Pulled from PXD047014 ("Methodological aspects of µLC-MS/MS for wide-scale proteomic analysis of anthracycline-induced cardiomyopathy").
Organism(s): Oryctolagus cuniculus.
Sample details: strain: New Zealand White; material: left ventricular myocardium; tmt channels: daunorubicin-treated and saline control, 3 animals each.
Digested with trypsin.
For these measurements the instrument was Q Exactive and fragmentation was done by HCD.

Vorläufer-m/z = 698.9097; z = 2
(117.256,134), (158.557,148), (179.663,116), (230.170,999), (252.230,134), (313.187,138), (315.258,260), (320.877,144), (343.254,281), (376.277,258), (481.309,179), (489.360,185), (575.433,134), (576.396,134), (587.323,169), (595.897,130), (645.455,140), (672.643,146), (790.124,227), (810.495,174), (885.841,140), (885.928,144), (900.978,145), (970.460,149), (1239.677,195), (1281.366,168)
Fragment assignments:
376.28 → y1 +K[TMT6plex]
489.36 → y2 +L
576.40 → y3 +S
810.50 → y5 +SF
343.25 → b1 +[TMT6plex]-I
587.32 → b3 +ED
315.26 → a1
230.17 → tag ion
Best match: [TMT6plex]-IEDSFSLK[TMT6plex]
Estimated confidence: secure, 98%
Modifications: a TMT 6/10/11-plex tag on the N-terminus and a TMT 6/10/11-plex tag on K8; Chemical formula: C58[13C]8H107N11[15N]2O19; Monoisotopic mass: 1395.8015 Da; Mass error: +2.4 ppm; Share of listed intensity explained: 48%; Protein match: Antithrombin-III (SERPINC1, G1SIK0); Protein positions: 358-365; Order not shown by the fragments: E2-D3, S4-F5